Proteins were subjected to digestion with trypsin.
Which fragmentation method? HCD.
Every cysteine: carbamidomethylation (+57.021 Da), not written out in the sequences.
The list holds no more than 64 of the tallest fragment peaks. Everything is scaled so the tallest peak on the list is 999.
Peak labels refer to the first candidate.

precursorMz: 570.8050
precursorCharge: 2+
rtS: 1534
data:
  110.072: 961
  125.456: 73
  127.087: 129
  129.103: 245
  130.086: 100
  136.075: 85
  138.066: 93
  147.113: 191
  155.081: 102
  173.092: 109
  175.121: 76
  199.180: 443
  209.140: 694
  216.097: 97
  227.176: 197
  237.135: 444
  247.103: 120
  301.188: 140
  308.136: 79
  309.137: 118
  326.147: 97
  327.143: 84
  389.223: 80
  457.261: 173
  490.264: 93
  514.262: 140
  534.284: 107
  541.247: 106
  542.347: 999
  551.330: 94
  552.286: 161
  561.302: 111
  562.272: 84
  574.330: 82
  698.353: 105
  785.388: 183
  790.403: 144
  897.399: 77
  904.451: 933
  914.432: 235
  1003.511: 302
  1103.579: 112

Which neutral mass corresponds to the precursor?
A neutral mass of 1139.595 Da follows from (m/z − 1.00728) × 2.

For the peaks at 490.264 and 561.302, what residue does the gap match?
The distance between the peaks is 71.038, which fits the residue mass of alanine (A), 71.037.

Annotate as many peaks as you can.
y(1)+ = 147.113 | y(5)+ = 490.264 | y(6)+ = 561.302 | y(7)+ = 698.353 | y(8)+ = 785.388 | y(9)+ = 914.432 | y(10)++ = 514.262 | b(2)+ = 227.176 | y(1)-H2O+ = 129.103 | y(1)-NH3+ = 130.086 | y(9)-NH3+ = 897.399 | a(2)+ = 199.180 | imm(H) = 110.072

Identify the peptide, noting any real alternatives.
1. LLESHATAGNK (prob. 0.99)